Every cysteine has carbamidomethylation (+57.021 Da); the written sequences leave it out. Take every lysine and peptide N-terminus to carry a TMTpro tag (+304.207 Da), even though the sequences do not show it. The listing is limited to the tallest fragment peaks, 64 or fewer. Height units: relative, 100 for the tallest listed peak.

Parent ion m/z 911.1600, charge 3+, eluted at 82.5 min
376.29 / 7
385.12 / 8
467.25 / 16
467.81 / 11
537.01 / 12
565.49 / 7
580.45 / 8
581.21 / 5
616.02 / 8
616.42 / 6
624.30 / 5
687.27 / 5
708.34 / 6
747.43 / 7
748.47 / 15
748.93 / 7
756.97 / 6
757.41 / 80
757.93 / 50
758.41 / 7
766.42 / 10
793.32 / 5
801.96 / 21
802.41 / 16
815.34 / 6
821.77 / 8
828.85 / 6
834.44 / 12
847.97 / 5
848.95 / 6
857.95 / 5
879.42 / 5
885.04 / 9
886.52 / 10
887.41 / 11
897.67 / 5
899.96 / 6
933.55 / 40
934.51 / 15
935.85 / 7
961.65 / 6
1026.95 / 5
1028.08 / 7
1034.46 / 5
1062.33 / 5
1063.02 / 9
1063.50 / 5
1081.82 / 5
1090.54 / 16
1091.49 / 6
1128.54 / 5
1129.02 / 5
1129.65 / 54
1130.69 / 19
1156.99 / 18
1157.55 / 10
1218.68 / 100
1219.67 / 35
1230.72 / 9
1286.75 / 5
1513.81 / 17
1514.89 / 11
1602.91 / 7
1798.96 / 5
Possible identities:
* APSVASSWQPWTPVPQAGEK, good
Calculated monoisotopic mass: 2730.4626 Da | Explained intensity: 62% | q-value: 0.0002 | From protein: Pleckstrin homology domain-containing family A member 2 (PLEKHA2, Q9HB19) | Precursor neutral mass: 2730.458 Da
Peak labels: [(376.29, "b(1)"), (467.25, "y(6)^2"), (565.49, "y(8)^2"), (580.45, "y(2)"), (616.02, "y(9)^2"), (708.34, "y(4)"), (748.47, "y(11)-H2O^2"), (757.41, "y(11)^2"), (801.96, "b(12)^2"), (821.77, "y(12)^2"), (886.52, "b(7)-H2O"), (899.96, "b(14)^2"), (933.55, "y(6)"), (934.51, "y(6) isotope"), (1028.08, "y(16)-H2O^2"), (1090.54, "b(8)"), (1091.49, "b(8) isotope"), (1129.65, "y(8)"), (1130.69, "y(8) isotope"), (1218.68, "b(9)"), (1219.67, "b(9) isotope"), (1230.72, "y(9)"), (1513.81, "y(11)"), (1514.89, "y(11) isotope"), (1602.91, "b(12)"), (1798.96, "b(14)")]

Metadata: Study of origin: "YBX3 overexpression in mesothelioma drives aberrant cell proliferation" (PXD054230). Organism: Homo sapiens. Sample conditions: material: cultured cells; mixed conditions: mesothelioma patient-derived cell lines 7T, 8T, 13T and healthy primary control cells. The digesting enzyme was trypsin. Mass spectrometer Orbitrap Fusion Lumos, fragmentation CID. Expect fragment mass errors of up to 0.5 m/z.